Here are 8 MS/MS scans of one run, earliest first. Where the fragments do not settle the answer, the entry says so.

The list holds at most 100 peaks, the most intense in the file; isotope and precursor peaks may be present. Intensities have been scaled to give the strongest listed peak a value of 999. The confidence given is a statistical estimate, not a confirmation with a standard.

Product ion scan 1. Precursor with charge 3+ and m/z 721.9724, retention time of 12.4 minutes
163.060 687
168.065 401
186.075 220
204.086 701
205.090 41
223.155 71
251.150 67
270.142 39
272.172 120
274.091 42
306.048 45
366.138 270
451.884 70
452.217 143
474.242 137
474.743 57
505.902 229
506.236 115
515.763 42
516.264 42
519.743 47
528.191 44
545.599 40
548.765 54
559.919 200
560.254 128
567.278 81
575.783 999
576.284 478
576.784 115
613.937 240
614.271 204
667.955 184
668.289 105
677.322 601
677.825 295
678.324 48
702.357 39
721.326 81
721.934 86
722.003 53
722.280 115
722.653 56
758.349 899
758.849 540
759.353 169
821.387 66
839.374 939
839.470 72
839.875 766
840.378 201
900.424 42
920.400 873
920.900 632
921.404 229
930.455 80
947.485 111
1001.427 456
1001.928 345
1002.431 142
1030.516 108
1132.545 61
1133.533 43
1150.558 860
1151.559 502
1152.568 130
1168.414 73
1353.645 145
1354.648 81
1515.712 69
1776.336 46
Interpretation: HLN(+1216.42)SSHPR
ID confidence: fairly confident
Fragment ions: 272.172: y2+, 251.150: b2+, 452.217: b4+, 223.155: a2+, 168.065: ox HexNAc-2H2O, 186.075: ox HexNAc-H2O, 204.086: ox HexNAc, 366.138: ox HexHexNAc, 451.884: Y2+++, 474.242: Y0++, 505.902: Y3+++, 528.191: ox Hex2HexNAc, 559.919: Y4+++, 575.783: Y1++, 613.937: Y5+++, 677.322: Y2++, 758.349: Y3++, 839.374: Y4++, 920.400: Y5++, 947.485: Y0+, 1150.558: Y1+, 1353.645: Y2+, 1515.712: Y3+, 205.090: ox HexNAc isotope, 474.743: Y0++ isotope, 506.236: Y3+++ isotope, 560.254: Y4+++ isotope, 576.284: Y1++ isotope, 576.784: Y1++ 2nd isotope, 614.271: Y5+++ isotope, 677.825: Y2++ isotope, 678.324: Y2++ 2nd isotope, 758.849: Y3++ isotope, 759.353: Y3++ 2nd isotope, 839.875: Y4++ isotope, 840.378: Y4++ 2nd isotope, 920.900: Y5++ isotope, 921.404: Y5++ 2nd isotope, 1151.559: Y1+ isotope, 1152.568: Y1+ 2nd isotope, 1354.648: Y2+ isotope

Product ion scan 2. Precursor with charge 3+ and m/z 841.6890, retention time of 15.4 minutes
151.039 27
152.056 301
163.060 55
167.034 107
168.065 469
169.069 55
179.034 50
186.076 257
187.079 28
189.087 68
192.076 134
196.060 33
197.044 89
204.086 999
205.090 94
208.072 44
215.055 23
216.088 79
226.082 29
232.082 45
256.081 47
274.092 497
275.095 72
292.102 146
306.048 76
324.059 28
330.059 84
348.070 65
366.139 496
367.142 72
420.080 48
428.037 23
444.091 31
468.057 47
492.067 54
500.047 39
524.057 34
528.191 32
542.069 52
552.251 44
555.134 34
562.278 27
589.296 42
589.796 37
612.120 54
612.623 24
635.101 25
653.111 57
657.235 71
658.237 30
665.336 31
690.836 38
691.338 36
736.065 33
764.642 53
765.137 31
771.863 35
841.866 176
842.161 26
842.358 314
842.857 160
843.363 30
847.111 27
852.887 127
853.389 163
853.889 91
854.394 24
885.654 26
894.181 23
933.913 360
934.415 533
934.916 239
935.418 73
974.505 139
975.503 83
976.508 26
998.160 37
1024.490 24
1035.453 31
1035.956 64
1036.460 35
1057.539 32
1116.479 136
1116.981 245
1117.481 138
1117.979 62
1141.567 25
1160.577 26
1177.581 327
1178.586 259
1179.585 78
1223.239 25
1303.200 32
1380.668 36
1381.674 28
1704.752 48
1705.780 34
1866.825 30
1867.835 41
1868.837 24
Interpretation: N(+1548.54)QTHAIYK
ID confidence: fairly confident
Fragment ions: 552.251: b5+, 665.336: b6+, 226.082: b2-NH3+, 168.065: ox HexNAc-2H2O, 186.076: ox HexNAc-H2O, 204.086: ox HexNAc, 274.092: ox NeuAc-H2O, 292.102: ox NeuAc, 366.139: ox HexHexNAc, 528.191: ox Hex2HexNAc, 589.296: Y1++, 657.235: ox HexHexNAcNeuAc, 690.836: Y2++, 771.863: Y3++, 852.887: Y4++, 933.913: Y5++, 974.505: Y0+, 1177.581: Y1+, 1380.668: Y2+, 1704.752: Y4+, 1866.825: Y5+, 169.069: ox HexNAc-2H2O isotope, 187.079: ox HexNAc-H2O isotope, 205.090: ox HexNAc isotope, 275.095: ox NeuAc-H2O isotope, 367.142: ox HexHexNAc isotope, 589.796: Y1++ isotope, 658.237: ox HexHexNAcNeuAc isotope, 691.338: Y2++ isotope, 853.389: Y4++ isotope, 853.889: Y4++ 2nd isotope, 854.394: Y4++ 3rd isotope, 934.415: Y5++ isotope, 934.916: Y5++ 2nd isotope, 935.418: Y5++ 3rd isotope, 975.503: Y0+ isotope, 976.508: Y0+ 2nd isotope, 1178.586: Y1+ isotope, 1179.585: Y1+ 2nd isotope, 1381.674: Y2+ isotope, 1867.835: Y5+ isotope, 1868.837: Y5+ 2nd isotope

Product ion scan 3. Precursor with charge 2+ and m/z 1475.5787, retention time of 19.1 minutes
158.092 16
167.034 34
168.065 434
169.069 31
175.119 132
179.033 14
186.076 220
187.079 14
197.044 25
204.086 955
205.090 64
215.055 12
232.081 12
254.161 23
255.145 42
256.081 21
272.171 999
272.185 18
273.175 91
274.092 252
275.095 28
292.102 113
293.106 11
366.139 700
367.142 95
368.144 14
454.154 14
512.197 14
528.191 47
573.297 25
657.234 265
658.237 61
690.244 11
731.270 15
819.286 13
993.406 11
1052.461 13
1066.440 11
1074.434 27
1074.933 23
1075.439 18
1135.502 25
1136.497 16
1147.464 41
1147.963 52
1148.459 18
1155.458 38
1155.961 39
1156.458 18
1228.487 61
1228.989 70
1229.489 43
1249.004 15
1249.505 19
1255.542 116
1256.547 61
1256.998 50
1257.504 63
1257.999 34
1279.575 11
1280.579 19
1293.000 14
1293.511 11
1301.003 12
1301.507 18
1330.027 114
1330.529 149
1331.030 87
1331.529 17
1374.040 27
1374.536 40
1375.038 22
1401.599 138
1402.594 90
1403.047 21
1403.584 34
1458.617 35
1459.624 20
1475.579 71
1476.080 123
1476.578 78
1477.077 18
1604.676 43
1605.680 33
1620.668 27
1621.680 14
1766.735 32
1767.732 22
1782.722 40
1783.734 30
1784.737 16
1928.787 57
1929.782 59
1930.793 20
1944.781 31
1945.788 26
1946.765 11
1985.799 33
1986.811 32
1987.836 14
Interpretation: SYN(+1897.68)DSVDPR
ID confidence: fairly confident
Fragment ions: 175.119: y1+, 272.171: y2+, 573.297: y5+, 158.092: y1-NH3+, 254.161: y2-H2O+, 255.145: y2-NH3+, 168.065: ox HexNAc-2H2O, 186.076: ox HexNAc-H2O, 204.086: ox HexNAc, 274.092: ox NeuAc-H2O, 292.102: ox NeuAc, 366.139: ox HexHexNAc, 512.197: ox HexHexNAcFuc, 528.191: ox Hex2HexNAc, 657.234: ox HexHexNAcNeuAc, 1052.461: Y0+, 1255.542: Y1+, 1401.599: Y1+Fuc+, 1458.617: Y2+, 1604.676: Y2+Fuc+, 1620.668: Y3+, 1782.722: Y4+, 1944.781: Y5+, 1475.579: precursor++, 169.069: ox HexNAc-2H2O isotope, 187.079: ox HexNAc-H2O isotope, 205.090: ox HexNAc isotope, 273.175: y2+ isotope, 275.095: ox NeuAc-H2O isotope, 293.106: ox NeuAc isotope, 367.142: ox HexHexNAc isotope, 368.144: ox HexHexNAc 2nd isotope, 658.237: ox HexHexNAcNeuAc isotope, 1256.547: Y1+ isotope, 1402.594: Y1+Fuc+ isotope, 1459.624: Y2+ isotope, 1476.080: precursor++ isotope, 1476.578: precursor++ 2nd isotope, 1477.077: precursor++ 3rd isotope, 1605.680: Y2+Fuc+ isotope, 1621.680: Y3+ isotope, 1783.734: Y4+ isotope, 1784.737: Y4+ 2nd isotope, 1945.788: Y5+ isotope

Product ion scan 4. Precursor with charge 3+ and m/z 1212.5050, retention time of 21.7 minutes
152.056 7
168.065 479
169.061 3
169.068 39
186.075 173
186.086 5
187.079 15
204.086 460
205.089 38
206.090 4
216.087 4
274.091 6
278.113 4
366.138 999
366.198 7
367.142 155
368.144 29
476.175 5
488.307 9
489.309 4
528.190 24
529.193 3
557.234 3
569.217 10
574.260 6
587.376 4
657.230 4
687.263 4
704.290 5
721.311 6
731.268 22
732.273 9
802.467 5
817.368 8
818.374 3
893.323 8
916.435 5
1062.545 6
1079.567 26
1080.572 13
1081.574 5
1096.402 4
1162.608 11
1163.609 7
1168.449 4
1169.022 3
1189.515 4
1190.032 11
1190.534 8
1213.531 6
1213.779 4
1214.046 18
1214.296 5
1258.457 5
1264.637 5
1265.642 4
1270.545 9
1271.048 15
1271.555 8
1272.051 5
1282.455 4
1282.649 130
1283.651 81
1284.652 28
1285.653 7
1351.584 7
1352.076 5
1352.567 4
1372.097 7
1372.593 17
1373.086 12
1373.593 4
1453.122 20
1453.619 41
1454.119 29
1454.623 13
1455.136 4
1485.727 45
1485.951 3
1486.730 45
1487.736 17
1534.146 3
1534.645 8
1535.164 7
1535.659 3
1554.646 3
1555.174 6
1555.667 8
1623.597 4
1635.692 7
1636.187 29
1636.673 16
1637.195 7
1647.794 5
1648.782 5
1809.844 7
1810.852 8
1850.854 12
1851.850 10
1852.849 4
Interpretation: unknown

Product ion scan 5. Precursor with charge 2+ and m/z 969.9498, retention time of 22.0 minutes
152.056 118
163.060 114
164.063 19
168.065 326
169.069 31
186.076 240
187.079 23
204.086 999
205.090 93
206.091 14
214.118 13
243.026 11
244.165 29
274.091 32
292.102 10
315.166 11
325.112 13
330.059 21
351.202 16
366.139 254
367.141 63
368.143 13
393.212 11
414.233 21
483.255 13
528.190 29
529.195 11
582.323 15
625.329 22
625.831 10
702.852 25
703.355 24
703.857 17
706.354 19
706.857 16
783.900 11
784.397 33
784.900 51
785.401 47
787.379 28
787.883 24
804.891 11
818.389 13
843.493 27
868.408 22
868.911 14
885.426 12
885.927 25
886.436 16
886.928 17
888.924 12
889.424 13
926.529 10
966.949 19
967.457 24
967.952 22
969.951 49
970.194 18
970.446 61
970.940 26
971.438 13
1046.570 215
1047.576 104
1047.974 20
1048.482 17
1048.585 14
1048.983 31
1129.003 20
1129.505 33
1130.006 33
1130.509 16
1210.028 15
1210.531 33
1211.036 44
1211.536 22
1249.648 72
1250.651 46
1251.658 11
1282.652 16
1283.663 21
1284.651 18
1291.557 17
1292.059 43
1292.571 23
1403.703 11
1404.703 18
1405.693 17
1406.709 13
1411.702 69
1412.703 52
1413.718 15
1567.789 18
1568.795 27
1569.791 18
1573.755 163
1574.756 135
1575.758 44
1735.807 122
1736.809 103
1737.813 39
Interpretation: TVNVSVPK, glycosylated (about 1095 Da of glycan, composition uncertain)
ID confidence: fairly confident
Fragment ions: 244.165: y2+, 315.166: b3+, 414.233: b4+, 483.255: b5-H2O+, 582.323: b6-H2O+, 168.065: ox HexNAc-2H2O, 186.076: ox HexNAc-H2O, 204.086: ox HexNAc, 366.139: ox HexHexNAc, 528.190: ox Hex2HexNAc, 625.329: Y2++, 706.354: Y3++, 787.379: Y4++, 843.493: Y0+, 868.408: Y5++, 1046.570: Y1+, 1249.648: Y2+, 1411.702: Y3+, 1573.755: Y4+, 1735.807: Y5+, 969.951: precursor++, 214.118: internal-VN, 169.069: ox HexNAc-2H2O isotope, 187.079: ox HexNAc-H2O isotope, 205.090: ox HexNAc isotope, 206.091: ox HexNAc 2nd isotope, 367.141: ox HexHexNAc isotope, 368.143: ox HexHexNAc 2nd isotope, 529.195: ox Hex2HexNAc isotope, 625.831: Y2++ isotope, 706.857: Y3++ isotope, 787.883: Y4++ isotope, 868.911: Y5++ isotope, 970.446: precursor++ isotope, 970.940: precursor++ 2nd isotope, 971.438: precursor++ 3rd isotope, 1047.576: Y1+ isotope, 1048.585: Y1+ 2nd isotope, 1250.651: Y2+ isotope, 1251.658: Y2+ 2nd isotope, 1412.703: Y3+ isotope, 1413.718: Y3+ 2nd isotope, 1574.756: Y4+ isotope, 1575.758: Y4+ 2nd isotope, 1736.809: Y5+ isotope, 1737.813: Y5+ 2nd isotope

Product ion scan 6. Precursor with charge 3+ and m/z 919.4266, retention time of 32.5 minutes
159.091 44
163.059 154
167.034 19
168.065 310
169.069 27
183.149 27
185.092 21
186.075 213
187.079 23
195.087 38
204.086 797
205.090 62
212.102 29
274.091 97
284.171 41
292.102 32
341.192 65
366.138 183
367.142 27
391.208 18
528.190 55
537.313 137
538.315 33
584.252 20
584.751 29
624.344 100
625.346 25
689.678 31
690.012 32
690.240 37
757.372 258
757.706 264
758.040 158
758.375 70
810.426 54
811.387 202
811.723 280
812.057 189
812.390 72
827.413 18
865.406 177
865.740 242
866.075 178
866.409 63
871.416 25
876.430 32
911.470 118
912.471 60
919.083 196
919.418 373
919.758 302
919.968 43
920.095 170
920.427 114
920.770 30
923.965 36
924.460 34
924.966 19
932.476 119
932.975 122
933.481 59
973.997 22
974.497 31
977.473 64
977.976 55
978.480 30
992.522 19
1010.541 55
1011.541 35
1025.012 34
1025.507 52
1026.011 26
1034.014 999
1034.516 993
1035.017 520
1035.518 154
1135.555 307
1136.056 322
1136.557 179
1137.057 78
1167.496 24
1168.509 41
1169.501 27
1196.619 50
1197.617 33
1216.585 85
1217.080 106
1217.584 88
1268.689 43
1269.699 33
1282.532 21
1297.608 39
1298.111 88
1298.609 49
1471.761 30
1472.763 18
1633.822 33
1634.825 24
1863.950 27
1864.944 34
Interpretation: IPNNTQWVTWSPVGHK, glycosylated (about 892 Da of glycan, composition uncertain)
ID confidence: fairly confident
Fragment ions: 284.171: y2+, 341.192: y3+, 537.313: y5+, 624.344: y6+, 810.426: y7+, 911.470: y8+, 1010.541: y9+, 1196.619: y10+, 827.413: y14++, 992.522: y9-H2O+, 183.149: a2+, 168.065: ox HexNAc-2H2O, 186.075: ox HexNAc-H2O, 204.086: ox HexNAc, 366.138: ox HexHexNAc, 528.190: ox Hex2HexNAc, 689.678: Y1+++, 757.372: Y2+++, 811.387: Y3+++, 865.406: Y4+++, 932.476: Y0++, 1034.014: Y1++, 1135.555: Y2++, 1216.585: Y3++, 1297.608: Y4++, 1863.950: Y0+, 185.092: internal-SP, 195.087: internal-GH, 212.102: internal-PN, 391.208: internal-PVGH, 159.091: immonium W, 169.069: ox HexNAc-2H2O isotope, 187.079: ox HexNAc-H2O isotope, 205.090: ox HexNAc isotope, 367.142: ox HexHexNAc isotope, 538.315: y5+ isotope, 625.346: y6+ isotope, 690.012: Y1+++ isotope, 757.706: Y2+++ isotope, 758.040: Y2+++ 2nd isotope, 758.375: Y2+++ 3rd isotope, 811.723: Y3+++ isotope, 812.057: Y3+++ 2nd isotope, 812.390: Y3+++ 3rd isotope, 865.740: Y4+++ isotope, 866.075: Y4+++ 2nd isotope, 866.409: Y4+++ 3rd isotope, 912.471: y8+ isotope, 932.975: Y0++ isotope, 933.481: Y0++ 2nd isotope, 1011.541: y9+ isotope, 1034.516: Y1++ isotope, 1035.017: Y1++ 2nd isotope, 1035.518: Y1++ 3rd isotope, 1136.056: Y2++ isotope, 1136.557: Y2++ 2nd isotope, 1137.057: Y2++ 3rd isotope, 1197.617: y10+ isotope, 1217.080: Y3++ isotope, 1217.584: Y3++ 2nd isotope, 1298.111: Y4++ isotope, 1298.609: Y4++ 2nd isotope, 1864.944: Y0+ isotope

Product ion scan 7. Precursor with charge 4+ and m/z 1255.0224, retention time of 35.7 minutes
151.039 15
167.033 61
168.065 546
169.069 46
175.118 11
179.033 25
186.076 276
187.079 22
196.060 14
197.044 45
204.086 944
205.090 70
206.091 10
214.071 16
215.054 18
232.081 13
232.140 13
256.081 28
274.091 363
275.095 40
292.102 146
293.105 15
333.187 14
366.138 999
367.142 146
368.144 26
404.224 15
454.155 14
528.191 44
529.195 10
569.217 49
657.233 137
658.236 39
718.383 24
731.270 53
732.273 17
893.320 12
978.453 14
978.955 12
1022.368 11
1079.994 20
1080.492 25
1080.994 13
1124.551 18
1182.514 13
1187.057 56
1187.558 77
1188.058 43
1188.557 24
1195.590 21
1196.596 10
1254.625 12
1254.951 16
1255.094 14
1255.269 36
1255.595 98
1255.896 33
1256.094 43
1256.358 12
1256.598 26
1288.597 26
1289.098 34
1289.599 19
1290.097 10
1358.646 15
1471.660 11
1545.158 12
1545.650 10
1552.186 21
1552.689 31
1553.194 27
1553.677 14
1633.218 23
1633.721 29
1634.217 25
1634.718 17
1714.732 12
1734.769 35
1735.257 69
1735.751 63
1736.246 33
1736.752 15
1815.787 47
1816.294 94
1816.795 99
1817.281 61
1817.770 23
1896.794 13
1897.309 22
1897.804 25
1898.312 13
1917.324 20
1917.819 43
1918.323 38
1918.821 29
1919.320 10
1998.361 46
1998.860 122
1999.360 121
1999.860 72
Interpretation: ITPNNN(+2847.02)GTYAC(+57.02)FVSNLATGR
ID confidence: fairly confident
Fragment ions: 175.118: y1+, 232.140: y2+, 333.187: y3+, 404.224: y4+, 718.383: y7+, 1124.551: y10+, 1195.590: y11+, 1358.646: y12+, 978.453: y18++, 168.065: ox HexNAc-2H2O, 186.076: ox HexNAc-H2O, 204.086: ox HexNAc, 274.091: ox NeuAc-H2O, 292.102: ox NeuAc, 366.138: ox HexHexNAc, 528.191: ox Hex2HexNAc, 657.233: ox HexHexNAcNeuAc, 1187.057: Y1++, 1288.597: Y2++, 169.069: ox HexNAc-2H2O isotope, 187.079: ox HexNAc-H2O isotope, 205.090: ox HexNAc isotope, 206.091: ox HexNAc 2nd isotope, 275.095: ox NeuAc-H2O isotope, 293.105: ox NeuAc isotope, 367.142: ox HexHexNAc isotope, 368.144: ox HexHexNAc 2nd isotope, 529.195: ox Hex2HexNAc isotope, 658.236: ox HexHexNAcNeuAc isotope, 978.955: y18++ isotope, 1187.558: Y1++ isotope, 1188.058: Y1++ 2nd isotope, 1188.557: Y1++ 3rd isotope, 1196.596: y11+ isotope, 1289.098: Y2++ isotope, 1289.599: Y2++ 2nd isotope, 1290.097: Y2++ 3rd isotope

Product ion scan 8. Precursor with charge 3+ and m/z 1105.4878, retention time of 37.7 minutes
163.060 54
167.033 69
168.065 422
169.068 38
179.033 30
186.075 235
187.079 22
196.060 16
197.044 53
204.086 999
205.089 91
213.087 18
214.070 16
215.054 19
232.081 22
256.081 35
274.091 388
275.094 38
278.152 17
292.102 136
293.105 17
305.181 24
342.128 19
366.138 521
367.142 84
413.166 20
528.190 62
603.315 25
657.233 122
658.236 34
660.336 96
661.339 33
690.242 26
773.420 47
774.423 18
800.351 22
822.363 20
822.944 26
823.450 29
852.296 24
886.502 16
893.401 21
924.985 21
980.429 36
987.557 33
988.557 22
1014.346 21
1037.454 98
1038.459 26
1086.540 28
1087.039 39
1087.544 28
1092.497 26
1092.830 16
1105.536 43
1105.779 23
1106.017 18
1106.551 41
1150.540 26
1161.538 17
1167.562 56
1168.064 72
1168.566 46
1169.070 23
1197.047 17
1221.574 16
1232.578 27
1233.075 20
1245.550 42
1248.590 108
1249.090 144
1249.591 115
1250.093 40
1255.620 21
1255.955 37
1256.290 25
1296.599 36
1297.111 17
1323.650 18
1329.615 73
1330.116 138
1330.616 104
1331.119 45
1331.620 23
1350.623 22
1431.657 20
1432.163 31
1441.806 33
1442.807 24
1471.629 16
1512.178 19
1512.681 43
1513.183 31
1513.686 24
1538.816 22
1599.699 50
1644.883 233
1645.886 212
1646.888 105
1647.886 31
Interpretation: LNN(+1872.65)ITIIGPLDMK
ID confidence: fairly confident
Fragment ions: 278.152: y2+, 603.315: y5+, 660.336: y6+, 773.420: y7+, 886.502: y8+, 987.557: y9+, 168.065: ox HexNAc-2H2O, 186.075: ox HexNAc-H2O, 204.086: ox HexNAc, 274.091: ox NeuAc-H2O, 292.102: ox NeuAc, 366.138: ox HexHexNAc, 528.190: ox Hex2HexNAc, 657.233: ox HexHexNAcNeuAc, 822.944: Y1++, 1086.540: Y4++, 1167.562: Y5++, 1441.806: Y0+, 1644.883: Y1+, 169.068: ox HexNAc-2H2O isotope, 187.079: ox HexNAc-H2O isotope, 205.089: ox HexNAc isotope, 275.094: ox NeuAc-H2O isotope, 293.105: ox NeuAc isotope, 367.142: ox HexHexNAc isotope, 658.236: ox HexHexNAcNeuAc isotope, 661.339: y6+ isotope, 774.423: y7+ isotope, 823.450: Y1++ isotope, 988.557: y9+ isotope, 1087.039: Y4++ isotope, 1087.544: Y4++ 2nd isotope, 1168.064: Y5++ isotope, 1168.566: Y5++ 2nd isotope, 1169.070: Y5++ 3rd isotope, 1442.807: Y0+ isotope, 1645.886: Y1+ isotope, 1646.888: Y1+ 2nd isotope, 1647.886: Y1+ 3rd isotope

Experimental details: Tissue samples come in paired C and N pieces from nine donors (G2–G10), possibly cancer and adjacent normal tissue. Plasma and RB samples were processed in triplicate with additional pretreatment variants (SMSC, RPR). Digestion protease: trypsin. The technique used to fragment the peptides was HCD.